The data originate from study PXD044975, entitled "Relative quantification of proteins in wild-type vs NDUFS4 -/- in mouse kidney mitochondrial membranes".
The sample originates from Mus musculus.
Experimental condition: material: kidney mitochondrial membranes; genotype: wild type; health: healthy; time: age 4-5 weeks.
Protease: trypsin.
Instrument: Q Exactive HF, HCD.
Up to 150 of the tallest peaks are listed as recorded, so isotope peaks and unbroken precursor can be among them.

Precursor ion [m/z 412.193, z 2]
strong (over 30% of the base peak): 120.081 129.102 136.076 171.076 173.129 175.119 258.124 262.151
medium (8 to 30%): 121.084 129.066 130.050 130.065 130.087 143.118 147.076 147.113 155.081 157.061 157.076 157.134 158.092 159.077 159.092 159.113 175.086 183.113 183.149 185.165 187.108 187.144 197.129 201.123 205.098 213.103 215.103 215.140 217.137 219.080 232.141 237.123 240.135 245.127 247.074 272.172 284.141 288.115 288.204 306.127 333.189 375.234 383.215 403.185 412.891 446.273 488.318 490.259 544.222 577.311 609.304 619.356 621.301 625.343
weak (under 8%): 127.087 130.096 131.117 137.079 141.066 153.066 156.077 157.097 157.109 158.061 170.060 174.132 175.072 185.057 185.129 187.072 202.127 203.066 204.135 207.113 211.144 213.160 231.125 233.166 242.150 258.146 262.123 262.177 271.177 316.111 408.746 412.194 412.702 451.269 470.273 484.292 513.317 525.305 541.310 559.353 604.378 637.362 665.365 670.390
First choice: DMMLTGR (0.75) / something unlisted (0.25)
Matched peaks: 157.109 y(1)-H2O, 158.092 y(1)-NH3, 175.119 y(1), 219.080 a(2), 232.141 y(2), 247.074 b(2), 333.189 y(3), 403.185 precursor-H2O 2+, 412.194 precursor 2+, 446.273 y(4), 577.311 y(5)